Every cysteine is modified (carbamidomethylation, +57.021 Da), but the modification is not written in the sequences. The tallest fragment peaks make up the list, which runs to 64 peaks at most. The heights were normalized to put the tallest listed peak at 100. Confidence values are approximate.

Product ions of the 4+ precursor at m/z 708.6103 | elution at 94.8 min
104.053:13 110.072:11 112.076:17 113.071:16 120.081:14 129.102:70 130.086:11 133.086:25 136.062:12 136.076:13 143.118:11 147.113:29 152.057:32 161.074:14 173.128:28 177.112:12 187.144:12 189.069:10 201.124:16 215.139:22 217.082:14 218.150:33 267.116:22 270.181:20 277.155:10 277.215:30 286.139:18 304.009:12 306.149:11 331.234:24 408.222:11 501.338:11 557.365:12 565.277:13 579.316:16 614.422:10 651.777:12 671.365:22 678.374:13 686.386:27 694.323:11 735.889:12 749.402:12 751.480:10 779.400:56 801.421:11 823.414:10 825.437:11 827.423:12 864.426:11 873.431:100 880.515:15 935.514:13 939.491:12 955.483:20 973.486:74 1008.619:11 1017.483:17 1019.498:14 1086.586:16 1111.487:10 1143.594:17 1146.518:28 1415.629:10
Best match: KTLTIEDN(deam)GIGMSESDMKEHLGIIAK - 95%
Modified residues: deamidation on N8; Monoisotopic mass: 2830.4092 Da; Matched intensity: 57%; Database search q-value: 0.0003; Protein: Chaperone protein HtpG (htpG, A0AAI8MM16); Residues: 72-97; Taxon: Helicobacter cinaedi; Order not fixed by the main ion series: K1-I5, E6-G9, S15-M17, G22-I23
Fragment ions:
| m/z | ion |
|---|---|
| 873.431 | y16^2 |
| 973.486 | b9 |
| 129.102 | y1-H2O |
| 779.400 | y14^2 |
| 218.150 | y2 |
| 147.113 | y1 |
| 331.234 | y3 |
| 215.139 | internal-TL |
| 671.365 | y12^2 |
| 955.483 | b9-H2O |
| 270.181 | b5-H2O^2 |
| 286.139 | internal-N(deam)GI |
| 1143.594 | b11 |
| 201.124 | y2-NH3 |
| 880.515 | y8 |
| 161.074 | internal-GM-CO |
| 217.082 | internal-SE |
| 104.053 | M immonium |
| 735.889 | y13^2 |
| 187.144 | internal-TL-CO |
| 557.365 | b5 |
| 501.338 | y5 |
| 110.072 | H immonium |
| 130.086 | y1-NH3 |
| 864.426 | y16-H2O^2 |
| 694.323 | b19^3 |
| 1008.619 | y9 |
| 614.422 | y6 |
| 189.069 | internal-GM |
| 751.480 | y7 |

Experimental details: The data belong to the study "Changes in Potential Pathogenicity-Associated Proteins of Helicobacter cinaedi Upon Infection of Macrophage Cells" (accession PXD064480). Source organism: Helicobacter cinaedi CCUG 18818 = ATCC BAA-847. Conditions of this sample: strain: ATCC BAA-847. The protease used was trypsin. The mass spectrometer was Q Exactive HF.